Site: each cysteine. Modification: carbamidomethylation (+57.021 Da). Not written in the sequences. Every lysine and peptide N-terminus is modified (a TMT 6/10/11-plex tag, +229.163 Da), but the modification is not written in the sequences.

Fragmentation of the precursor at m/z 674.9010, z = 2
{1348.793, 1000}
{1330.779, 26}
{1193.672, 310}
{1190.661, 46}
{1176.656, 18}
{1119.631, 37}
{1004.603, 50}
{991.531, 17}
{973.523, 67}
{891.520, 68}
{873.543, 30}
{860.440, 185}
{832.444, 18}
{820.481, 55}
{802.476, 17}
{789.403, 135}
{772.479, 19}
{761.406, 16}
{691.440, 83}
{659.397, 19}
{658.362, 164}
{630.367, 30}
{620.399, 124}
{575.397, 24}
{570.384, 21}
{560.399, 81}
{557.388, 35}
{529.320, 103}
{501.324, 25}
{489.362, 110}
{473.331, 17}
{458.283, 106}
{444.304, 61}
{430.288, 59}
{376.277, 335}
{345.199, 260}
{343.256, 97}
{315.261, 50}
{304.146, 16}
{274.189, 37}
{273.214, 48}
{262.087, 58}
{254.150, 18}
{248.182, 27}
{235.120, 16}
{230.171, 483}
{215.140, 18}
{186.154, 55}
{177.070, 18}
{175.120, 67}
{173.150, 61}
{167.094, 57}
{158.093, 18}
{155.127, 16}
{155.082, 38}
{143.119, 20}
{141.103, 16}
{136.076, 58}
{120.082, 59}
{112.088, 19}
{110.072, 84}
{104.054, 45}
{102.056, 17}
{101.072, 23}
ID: DLAEMAIK (prob. 99%)
Molecular formula: C54[13C]8H107N11[15N]2O17S | Calculated monoisotopic mass: 1347.7838 Da | Taxon: Cupriavidus necator | Residues the ladder does not order: none
Assignments:
{1348.793, 1000} (prec)
{1330.779, 26} (n/a)
{1193.672, 310} (n/a)
{1190.661, 46} (n/a)
{1176.656, 18} (n/a)
{1119.631, 37} (n/a)
{1004.603, 50} (y7)
{991.531, 17} (n/a)
{973.523, 67} (b7)
{891.520, 68} (y6)
{873.543, 30} (n/a)
{860.440, 185} (b6)
{832.444, 18} (a6)
{820.481, 55} (y5)
{802.476, 17} (y5-H2O)
{789.403, 135} (b5)
{772.479, 19} (n/a)
{761.406, 16} (a5)
{691.440, 83} (y4)
{659.397, 19} (n/a)
{658.362, 164} (b4)
{630.367, 30} (a4)
{620.399, 124} (n/a)
{575.397, 24} (n/a)
{570.384, 21} (n/a)
{560.399, 81} (y3)
{557.388, 35} (n/a)
{529.320, 103} (b3)
{501.324, 25} (a3)
{489.362, 110} (y2)
{473.331, 17} (n/a)
{458.283, 106} (b2)
{444.304, 61} (n/a)
{430.288, 59} (a2)
{376.277, 335} (y1)
{345.199, 260} (b1)
{343.256, 97} (n/a)
{315.261, 50} (n/a)
{304.146, 16} (n/a)
{274.189, 37} (n/a)
{273.214, 48} (n/a)
{262.087, 58} (n/a)
{254.150, 18} (n/a)
{248.182, 27} (n/a)
{235.120, 16} (n/a)
{230.171, 483} (whole tag)
{215.140, 18} (n/a)
{186.154, 55} (n/a)
{177.070, 18} (n/a)
{175.120, 67} (n/a)
{173.150, 61} (n/a)
{167.094, 57} (n/a)
{158.093, 18} (n/a)
{155.127, 16} (n/a)
{155.082, 38} (n/a)
{143.119, 20} (n/a)
{141.103, 16} (n/a)
{136.076, 58} (n/a)
{120.082, 59} (n/a)
{112.088, 19} (n/a)
{110.072, 84} (n/a)
{104.054, 45} (Imm-M)
{102.056, 17} (Imm-E)
{101.072, 23} (n/a)

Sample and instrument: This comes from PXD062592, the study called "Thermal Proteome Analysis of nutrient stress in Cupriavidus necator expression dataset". Organism(s): Cupriavidus necator H16. Sample details: strain: H16; material: cells. The enzyme used for digestion was trypsin. Run on Q Exactive. Where isotope peaks gave a fragment's charge, it was converted to its singly charged m/z.